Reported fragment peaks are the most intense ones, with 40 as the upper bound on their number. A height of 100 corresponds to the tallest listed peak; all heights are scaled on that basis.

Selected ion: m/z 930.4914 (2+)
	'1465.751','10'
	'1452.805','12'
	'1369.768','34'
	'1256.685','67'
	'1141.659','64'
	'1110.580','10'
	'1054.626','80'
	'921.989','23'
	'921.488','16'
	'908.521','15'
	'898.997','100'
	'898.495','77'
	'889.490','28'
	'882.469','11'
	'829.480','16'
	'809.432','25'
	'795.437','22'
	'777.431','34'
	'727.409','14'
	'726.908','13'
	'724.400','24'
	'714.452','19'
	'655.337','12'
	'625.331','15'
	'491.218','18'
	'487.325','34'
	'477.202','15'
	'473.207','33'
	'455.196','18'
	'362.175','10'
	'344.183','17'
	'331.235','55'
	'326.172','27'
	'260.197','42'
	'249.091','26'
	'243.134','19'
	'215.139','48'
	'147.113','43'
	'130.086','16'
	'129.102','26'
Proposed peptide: EITM(ox)LDSPKDNIGVALK (99%)
Error: -1.5 ppm
Share of listed intensity explained: 87%
Measured neutral mass: 1858.968 Da
Stretches of unproven order: E1-I2, P8-K9, N11-I12, G13-V14
Ion assignments:
147.113,y1
260.197,y2
331.235,y3
487.325,y5
714.452,y7
829.480,y8
1054.626,y10
1141.659,y11
1256.685,y12
1369.768,y13
809.432,y15++
243.134,b2
344.183,b3
491.218,b4
129.102,y1-H2O
130.086,y1-NH3
1452.805,y14-CH4SO
777.431,y15-CH4SO++
326.172,b3-H2O
473.207,b4-H2O
655.337,b6-CH4SO
1465.751,b14-CH4SO
215.139,a2
898.495,precursor-CH4SO++
921.488,precursor-H2O++
921.989,precursor-NH3++
249.091,int(TM(ox))
362.175,int(ITM(ox))
477.202,int(TM(ox)LD)
625.331,int(PKDNIG)
898.997,precursor-CH4SO++ iso1

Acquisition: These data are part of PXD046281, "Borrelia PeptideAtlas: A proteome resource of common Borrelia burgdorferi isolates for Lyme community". In terms of species, the sample is from Borreliella burgdorferi. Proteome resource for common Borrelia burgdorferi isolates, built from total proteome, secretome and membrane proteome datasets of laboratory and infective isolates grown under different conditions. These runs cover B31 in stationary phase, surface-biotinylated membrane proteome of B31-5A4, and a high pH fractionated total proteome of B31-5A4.